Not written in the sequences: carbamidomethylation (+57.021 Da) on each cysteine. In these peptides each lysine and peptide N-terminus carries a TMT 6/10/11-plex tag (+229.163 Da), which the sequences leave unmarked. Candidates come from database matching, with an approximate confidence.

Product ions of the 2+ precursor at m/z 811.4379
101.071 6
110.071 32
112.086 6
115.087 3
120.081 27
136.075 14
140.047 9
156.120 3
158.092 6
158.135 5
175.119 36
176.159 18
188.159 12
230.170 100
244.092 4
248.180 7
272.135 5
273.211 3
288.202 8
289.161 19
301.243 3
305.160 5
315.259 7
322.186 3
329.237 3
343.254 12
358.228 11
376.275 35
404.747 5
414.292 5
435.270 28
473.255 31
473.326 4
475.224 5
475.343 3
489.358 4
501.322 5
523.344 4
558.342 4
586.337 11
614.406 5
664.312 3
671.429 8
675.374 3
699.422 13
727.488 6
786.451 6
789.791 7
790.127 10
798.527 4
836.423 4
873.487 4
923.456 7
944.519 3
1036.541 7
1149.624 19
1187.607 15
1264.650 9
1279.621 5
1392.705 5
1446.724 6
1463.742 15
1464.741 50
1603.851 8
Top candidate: QDILSSAQDLFR (near certain, 99%)
Mods: only the fixed ones
Molecular formula: C68[13C]4H117N18[15N]O23
Monoisotopic mass: 1620.8674 Da
Share of listed intensity explained: 50%
Bonds covered: 10 of 11
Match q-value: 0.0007
Protein: VWFA domain-containing protein (NEMVEDRAFT_v1g207953, A7S7E3)
Location: 8646-8657
Organism: Nematostella vectensis
Residues the ladder does not order: Q8-D9
Marked peaks: 175.119 [y1]; 322.186 [y2]; 435.270 [y3]; 836.423 [y7]; 923.456 [y8]; 1036.541 [y9]; 1149.624 [y10]; 1264.650 [y11]; 358.228 [b1]; 473.255 [b2]; 586.337 [b3]; 699.422 [b4]; 786.451 [b5]; 873.487 [b6]; 944.519 [b7]; 1187.607 [b9]; 158.092 [y1-NH3]; 305.160 [y2-NH3]; 558.342 [a3]; 671.429 [a4]; 101.071 [imm(Q)]; 112.086 [imm(R-NH3)]; 120.081 [imm(F)]; 230.170 [cleaved tag]

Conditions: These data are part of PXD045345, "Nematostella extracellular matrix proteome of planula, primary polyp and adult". Source organism: Nematostella vectensis. Sample details: material: decellularized mesoglea (extracellular matrix). Protein digestion was performed with trypsin. Measured on Q Exactive.